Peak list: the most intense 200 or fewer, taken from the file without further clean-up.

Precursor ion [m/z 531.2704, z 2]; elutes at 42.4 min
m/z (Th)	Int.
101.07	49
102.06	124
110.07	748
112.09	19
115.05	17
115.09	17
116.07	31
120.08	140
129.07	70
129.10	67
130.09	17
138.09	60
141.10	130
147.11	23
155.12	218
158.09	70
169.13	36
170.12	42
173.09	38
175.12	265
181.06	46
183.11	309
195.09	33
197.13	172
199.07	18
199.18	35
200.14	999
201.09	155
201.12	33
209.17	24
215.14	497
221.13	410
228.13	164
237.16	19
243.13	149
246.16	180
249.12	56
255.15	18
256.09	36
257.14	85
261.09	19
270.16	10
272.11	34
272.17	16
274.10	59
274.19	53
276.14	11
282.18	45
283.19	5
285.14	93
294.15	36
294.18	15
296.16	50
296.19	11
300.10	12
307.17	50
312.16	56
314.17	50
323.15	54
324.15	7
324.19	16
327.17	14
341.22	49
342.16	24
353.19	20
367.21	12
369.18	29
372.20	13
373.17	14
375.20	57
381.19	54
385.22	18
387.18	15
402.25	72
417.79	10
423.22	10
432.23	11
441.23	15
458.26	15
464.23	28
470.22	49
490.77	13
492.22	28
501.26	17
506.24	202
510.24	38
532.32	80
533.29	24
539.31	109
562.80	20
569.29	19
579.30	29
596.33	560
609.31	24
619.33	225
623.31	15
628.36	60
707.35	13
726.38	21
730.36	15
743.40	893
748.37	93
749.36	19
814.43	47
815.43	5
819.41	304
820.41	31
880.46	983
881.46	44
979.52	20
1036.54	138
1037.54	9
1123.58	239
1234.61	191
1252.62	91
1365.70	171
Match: EIAEIMEAR
Match probability: 99%
Lower-ranked matches: none
Modified residues: none
Calculated monoisotopic mass: 1060.5223 Da
Error: +3.7 ppm
Intensity explained: 20%
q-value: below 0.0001
Assigned peaks: a2 = 215.14 | y7 = 819.41 | y1 = 175.12 | y5 = 619.33 | y4 = 506.24 | y2 = 246.16 | b2 = 243.13 | a1 = 102.06 | y6 = 748.37 | y1-NH3 = 158.09 | y3 = 375.20 | b3 = 314.17 | b3-H2O = 296.16 | y7 isotope = 820.41 | R-NH3 immonium = 112.09 | y6-H2O = 730.36
Looks chimeric with: NLLESGVHFGHQVR [z=3] - b2 = 228.13 | y2 = 274.19 | b3 = 341.22 | y3 = 402.25 | y4 = 539.31 | y5 = 596.33 | y6 = 743.40 | y7 = 880.46 | y8 = 979.52 | y9 = 1036.54 | y10 = 1123.58 | y11 = 1252.62 | y12 = 1365.70

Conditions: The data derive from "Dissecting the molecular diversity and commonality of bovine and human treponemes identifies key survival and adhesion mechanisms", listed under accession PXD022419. Recorded for this sample: material: cell pellet. For digestion, trypsin was used. Tandem mass spectra were obtained on Q Exactive.